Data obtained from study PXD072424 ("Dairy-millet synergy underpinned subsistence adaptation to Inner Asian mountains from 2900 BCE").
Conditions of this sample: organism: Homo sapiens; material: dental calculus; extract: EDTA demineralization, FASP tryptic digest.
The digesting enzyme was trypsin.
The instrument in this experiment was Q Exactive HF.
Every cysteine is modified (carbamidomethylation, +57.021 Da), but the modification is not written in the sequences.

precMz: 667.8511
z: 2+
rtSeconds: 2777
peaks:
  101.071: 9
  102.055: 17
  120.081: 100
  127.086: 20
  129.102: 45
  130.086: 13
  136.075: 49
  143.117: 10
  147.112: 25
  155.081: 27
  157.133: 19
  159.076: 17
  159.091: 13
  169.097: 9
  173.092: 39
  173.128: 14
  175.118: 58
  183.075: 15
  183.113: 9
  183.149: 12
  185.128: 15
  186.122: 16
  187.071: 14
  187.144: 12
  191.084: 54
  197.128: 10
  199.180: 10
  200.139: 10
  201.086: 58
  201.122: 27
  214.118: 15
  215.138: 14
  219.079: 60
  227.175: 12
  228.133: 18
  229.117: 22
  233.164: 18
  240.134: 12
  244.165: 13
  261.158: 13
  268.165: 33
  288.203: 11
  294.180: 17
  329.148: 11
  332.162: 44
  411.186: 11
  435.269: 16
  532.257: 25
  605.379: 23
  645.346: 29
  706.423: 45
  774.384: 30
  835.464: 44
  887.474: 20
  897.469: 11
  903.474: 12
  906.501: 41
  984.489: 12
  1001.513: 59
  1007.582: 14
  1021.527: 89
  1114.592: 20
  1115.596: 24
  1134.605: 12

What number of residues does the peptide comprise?
A total of 12 residues.

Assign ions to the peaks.
ion	m/z
y1 +R	175.118
y2 +L	288.203
y3 +F	435.269
y5 +GI	605.379
y6 +T	706.423
y7 +E	835.464
y8 +A	906.501
y9 +D	1021.527
y10 +I	1134.605
b2 +EA	201.086
b2-H2O	183.075
b4-H2O	411.186
a1	102.055
a2	173.092
immonium F	120.081

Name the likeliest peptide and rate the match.
  EAIDAETGIFLR	confident

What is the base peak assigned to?
m/z 120.081 is assigned as immonium F, that is, the immonium ion of phenylalanine.

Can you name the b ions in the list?
b2.

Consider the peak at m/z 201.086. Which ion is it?
Ion b2 is the peak at m/z 201.086: the first 2 residues (EA), charge 1+.

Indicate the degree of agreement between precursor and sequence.
The mass error is -0.1 ppm, as the calculated m/z is 667.8512.